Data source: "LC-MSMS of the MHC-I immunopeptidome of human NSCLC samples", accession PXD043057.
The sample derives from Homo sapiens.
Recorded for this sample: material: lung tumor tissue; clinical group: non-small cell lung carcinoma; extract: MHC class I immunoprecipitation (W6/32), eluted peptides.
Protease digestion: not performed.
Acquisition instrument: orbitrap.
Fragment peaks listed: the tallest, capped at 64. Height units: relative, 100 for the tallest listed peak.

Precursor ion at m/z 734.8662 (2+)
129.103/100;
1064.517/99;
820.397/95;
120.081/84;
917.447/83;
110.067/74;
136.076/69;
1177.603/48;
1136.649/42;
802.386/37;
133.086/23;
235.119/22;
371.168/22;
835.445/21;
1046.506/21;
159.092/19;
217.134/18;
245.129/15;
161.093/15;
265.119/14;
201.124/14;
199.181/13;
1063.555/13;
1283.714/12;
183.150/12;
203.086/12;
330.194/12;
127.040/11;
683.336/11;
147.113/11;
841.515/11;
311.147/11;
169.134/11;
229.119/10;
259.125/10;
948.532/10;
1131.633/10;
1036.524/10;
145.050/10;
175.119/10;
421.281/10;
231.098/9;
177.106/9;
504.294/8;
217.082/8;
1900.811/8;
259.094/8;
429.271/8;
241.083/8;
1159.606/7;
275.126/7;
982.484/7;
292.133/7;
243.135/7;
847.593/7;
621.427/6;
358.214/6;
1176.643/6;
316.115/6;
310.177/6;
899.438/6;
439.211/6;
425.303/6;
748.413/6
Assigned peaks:
161.093	y2+
292.133	y3+
235.119	b2+
504.294	b5+
820.397	b8+
917.447	b9+
1064.517	b10+
1177.603	b11+
330.194	b3-H2O+
802.386	b8-H2O+
899.438	b9-H2O+
1046.506	b10-H2O+
1036.524	a10+
203.086	internal MA
217.134	internal PF-CO
245.129	internal PF
358.214	internal PFL
120.081	imm F
Candidate: HPLGVNSDPFLMAA (confidence 0.90); alternatively HPLVGNSDPFLMAA (confidence 0.10)
Calculated monoisotopic mass: 1467.7180 Da
Intensity explained: 45%
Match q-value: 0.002
Organism: Homo sapiens